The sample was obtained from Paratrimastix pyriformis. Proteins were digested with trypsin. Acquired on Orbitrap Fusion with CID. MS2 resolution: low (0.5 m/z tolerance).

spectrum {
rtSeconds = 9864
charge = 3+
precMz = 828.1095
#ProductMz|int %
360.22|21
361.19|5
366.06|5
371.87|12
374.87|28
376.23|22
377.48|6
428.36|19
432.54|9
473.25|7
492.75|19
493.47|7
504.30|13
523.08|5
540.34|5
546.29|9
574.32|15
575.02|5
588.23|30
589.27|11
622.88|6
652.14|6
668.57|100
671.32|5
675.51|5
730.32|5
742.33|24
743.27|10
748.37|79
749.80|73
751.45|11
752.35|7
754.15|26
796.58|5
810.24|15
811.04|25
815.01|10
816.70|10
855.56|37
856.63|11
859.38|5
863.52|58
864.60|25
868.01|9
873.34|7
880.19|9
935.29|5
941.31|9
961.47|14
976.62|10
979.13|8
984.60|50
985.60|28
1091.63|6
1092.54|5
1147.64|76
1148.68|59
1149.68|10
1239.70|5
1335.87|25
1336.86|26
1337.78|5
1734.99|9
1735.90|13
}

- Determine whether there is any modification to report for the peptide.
  Yes, it carries a TMT 6/10/11-plex tag on the N-terminus and a TMT 6/10/11-plex tag on K17.

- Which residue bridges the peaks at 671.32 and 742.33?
  It works out to 71.01, which fits alanine (A) (residue mass 71.04).

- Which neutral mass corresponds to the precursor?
  First m/z − 1.00728, then × 3: 2481.307 Da.

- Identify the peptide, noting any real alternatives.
  1. [+229.1629]-VPNMAIEYPFDLDPFQK[+229.1629] (confident, 99%)

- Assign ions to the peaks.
  371.87 (b5++); 374.87 (y4++); 376.23 (y1); 428.36 (b6++); 432.54 (y5++); 504.30 (y2); 540.34 (b3); 546.29 (y7++); 574.32 (b8++); 622.88 (b9++); 668.57 (y9++); 671.32 (b4); 742.33 (b5); 743.27 (b5 isotope); 748.37 (y4); 749.80 (y10++); 754.15 (b11++); 855.56 (b6); 856.63 (b6 isotope); 863.52 (y5); 864.60 (y5 isotope); 868.01 (b13++); 976.62 (y6); 984.60 (b7); 985.60 (b7 isotope); 1091.63 (y7); 1092.54 (y7 isotope); 1147.64 (b8); 1148.68 (b8 isotope); 1335.87 (y9); 1336.86 (y9 isotope); 1734.99 (b13)